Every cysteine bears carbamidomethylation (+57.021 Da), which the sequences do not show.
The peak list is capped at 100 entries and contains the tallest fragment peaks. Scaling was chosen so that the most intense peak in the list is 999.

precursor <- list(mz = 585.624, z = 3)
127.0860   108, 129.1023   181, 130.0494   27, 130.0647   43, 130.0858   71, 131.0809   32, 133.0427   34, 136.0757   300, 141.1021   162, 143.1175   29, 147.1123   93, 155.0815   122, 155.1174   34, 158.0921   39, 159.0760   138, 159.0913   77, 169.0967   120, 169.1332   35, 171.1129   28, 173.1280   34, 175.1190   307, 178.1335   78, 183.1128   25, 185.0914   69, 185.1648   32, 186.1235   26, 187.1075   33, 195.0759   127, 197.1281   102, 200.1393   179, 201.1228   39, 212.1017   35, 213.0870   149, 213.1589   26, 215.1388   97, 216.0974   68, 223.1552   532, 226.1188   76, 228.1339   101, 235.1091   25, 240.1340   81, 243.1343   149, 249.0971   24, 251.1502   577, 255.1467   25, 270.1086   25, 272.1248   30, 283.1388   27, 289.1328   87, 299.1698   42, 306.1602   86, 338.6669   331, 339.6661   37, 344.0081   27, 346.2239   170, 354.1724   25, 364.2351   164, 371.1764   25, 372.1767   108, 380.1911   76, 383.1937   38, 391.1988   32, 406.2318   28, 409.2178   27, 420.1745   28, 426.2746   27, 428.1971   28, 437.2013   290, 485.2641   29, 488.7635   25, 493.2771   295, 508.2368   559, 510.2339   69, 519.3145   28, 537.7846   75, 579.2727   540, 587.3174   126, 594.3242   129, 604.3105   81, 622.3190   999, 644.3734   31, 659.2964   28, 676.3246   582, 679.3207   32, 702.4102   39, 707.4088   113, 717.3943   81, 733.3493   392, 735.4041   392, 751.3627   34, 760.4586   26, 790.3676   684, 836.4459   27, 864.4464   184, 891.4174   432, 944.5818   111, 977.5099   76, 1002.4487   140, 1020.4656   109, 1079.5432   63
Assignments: 127.0860 (int GP-CO) | 131.0809 (int TG-CO) | 141.1021 (int PA-CO) | 155.0815 (int GP) | 158.0921 (y_1-NH3) | 159.0760 (int TG) | 169.0967 (int PA) | 175.1190 (y_1) | 212.1017 (int GGP) | 215.1388 (int LE-CO) | 216.0974 (int TGG) | 223.1552 (a_2) | 226.1188 (int GPA) | 240.1340 (int PAA) | 243.1343 (int LE) | 251.1502 (b_2) | 283.1388 (int GGPA) | 289.1328 (y_2-NH3) | 306.1602 (y_2) | 338.6669 (y_6^2) | 346.2239 (b_3-H2O) | 364.2351 (b_3) | 371.1764 (int PAAM) | 372.1767 (int LEE) | 420.1745 (y_3-NH3) | 437.2013 (y_3) | 485.2641 (int ILEE) | 493.2771 (b_4) | 508.2368 (y_4) | 579.2727 (y_5) | 594.3242 (a_5) | 604.3105 (b_5-H2O) | 622.3190 (b_5) | 659.2964 (y_6-NH3) | 676.3246 (y_6) | 707.4088 (a_6) | 717.3943 (b_6-H2O) | 733.3493 (y_7) | 735.4041 (b_6) | 790.3676 (y_8) | 836.4459 (a_7) | 864.4464 (b_7) | 891.4174 (y_9) | 1002.4487 (y_10-H2O) | 1020.4656 (y_10) | 1079.5432 (b_10)
Candidate sequences:
  HILEEIETGGPAAMMR: 99%
Calculated monoisotopic mass: 1753.8491 Da
Intensity explained: 76%
Measured neutral mass: 1753.850 Da
Order not fixed by the main ion series: H1-I2
Likely also present: NIAIQLISATK, 2+, precursor 586.36. Ions: 147.1123 (y_1) | 228.1339 (b_2) | 299.1698 (b_3) | 406.2318 (y_4) | 519.3145 (y_5) | 760.4586 (y_7) | 944.5818 (y_9)

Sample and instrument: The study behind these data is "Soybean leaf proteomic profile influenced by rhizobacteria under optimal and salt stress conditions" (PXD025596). Derived from Glycine max. Experimental condition: material: leaf; setting: growth chamber, vermiculite; time: 28 days after planting. enzyme=trypsin. The spectra were recorded on Q Exactive HF.